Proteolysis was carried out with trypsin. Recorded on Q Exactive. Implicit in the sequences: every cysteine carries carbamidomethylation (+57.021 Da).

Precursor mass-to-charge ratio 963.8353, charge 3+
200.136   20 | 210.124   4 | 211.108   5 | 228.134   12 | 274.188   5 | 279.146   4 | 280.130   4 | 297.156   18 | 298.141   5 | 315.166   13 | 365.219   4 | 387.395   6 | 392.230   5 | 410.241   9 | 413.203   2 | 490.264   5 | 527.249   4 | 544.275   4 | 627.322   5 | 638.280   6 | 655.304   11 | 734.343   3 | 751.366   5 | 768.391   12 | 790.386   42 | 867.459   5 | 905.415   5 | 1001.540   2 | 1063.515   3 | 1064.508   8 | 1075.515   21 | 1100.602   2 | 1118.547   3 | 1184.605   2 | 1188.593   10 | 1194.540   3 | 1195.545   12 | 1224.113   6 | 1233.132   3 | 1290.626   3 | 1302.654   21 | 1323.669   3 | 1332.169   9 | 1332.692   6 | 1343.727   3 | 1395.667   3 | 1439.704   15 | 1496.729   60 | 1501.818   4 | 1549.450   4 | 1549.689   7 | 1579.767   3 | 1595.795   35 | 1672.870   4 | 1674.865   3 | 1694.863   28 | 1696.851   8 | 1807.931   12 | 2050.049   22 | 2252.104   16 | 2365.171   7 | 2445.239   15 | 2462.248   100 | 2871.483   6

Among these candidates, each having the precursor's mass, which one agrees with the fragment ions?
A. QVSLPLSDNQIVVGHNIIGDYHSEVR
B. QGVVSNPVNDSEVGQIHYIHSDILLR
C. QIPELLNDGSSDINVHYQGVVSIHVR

A
Per candidate, the matched b and y ions number 17 for A, 0 for B and 3 for C.

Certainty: very high
Ion assignments: 2462.248 y22; 1496.729 y13; 790.386 y6; 1595.795 y14; 1694.863 y15; 2050.049 y18; 1075.515 y9; 1302.654 y11; 297.156 b3-H2O; 2252.104 y20; 1439.704 y12; 2445.239 y22-NH3; 315.166 b3; 228.134 b2; 655.304 internal-PLSDNQ; 1188.593 y10; 410.241 b4-H2O; 211.108 b2-NH3; 490.264 y4; 274.188 y2; 298.141 b3-NH3; 627.322 y5; 905.415 y7; 210.124 b2-H2O; 527.249 internal-PLSDN; 413.203 internal-PLSD